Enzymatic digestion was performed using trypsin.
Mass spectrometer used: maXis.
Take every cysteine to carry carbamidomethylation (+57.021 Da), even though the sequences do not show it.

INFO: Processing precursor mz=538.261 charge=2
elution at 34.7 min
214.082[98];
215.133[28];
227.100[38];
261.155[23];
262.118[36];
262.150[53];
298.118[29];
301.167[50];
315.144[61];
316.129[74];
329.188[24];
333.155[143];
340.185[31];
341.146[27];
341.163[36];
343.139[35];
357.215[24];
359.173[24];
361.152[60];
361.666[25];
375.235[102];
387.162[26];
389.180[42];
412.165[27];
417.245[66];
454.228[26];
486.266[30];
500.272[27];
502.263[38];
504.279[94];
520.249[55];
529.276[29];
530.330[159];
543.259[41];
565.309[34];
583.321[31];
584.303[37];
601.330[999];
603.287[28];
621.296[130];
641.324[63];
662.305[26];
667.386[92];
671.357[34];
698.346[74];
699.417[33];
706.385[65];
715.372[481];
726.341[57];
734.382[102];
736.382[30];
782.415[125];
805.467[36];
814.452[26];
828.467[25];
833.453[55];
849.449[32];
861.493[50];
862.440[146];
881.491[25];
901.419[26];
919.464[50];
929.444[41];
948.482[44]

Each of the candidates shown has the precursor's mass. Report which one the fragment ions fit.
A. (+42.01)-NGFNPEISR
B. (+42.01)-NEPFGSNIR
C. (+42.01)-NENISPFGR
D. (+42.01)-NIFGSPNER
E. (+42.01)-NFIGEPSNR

Choice A ((+42.01)-NGFNPEISR).

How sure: 0.90
Peak assignments: 262.150 y2, 375.235 y3, 504.279 y4, 601.330 y5, 301.167 y5++, 715.372 y6, 862.440 y7, 919.464 y8, 214.082 b2, 361.152 b3, 486.266 y4-H2O, 583.321 y5-H2O, 584.303 y5-NH3, 698.346 y6-NH3, 343.139 b3-H2O, 333.155 a3, 262.118 internal FN, 340.185 internal PEI, 341.146 internal NPE, 359.173 internal FNP, 454.228 internal NPEI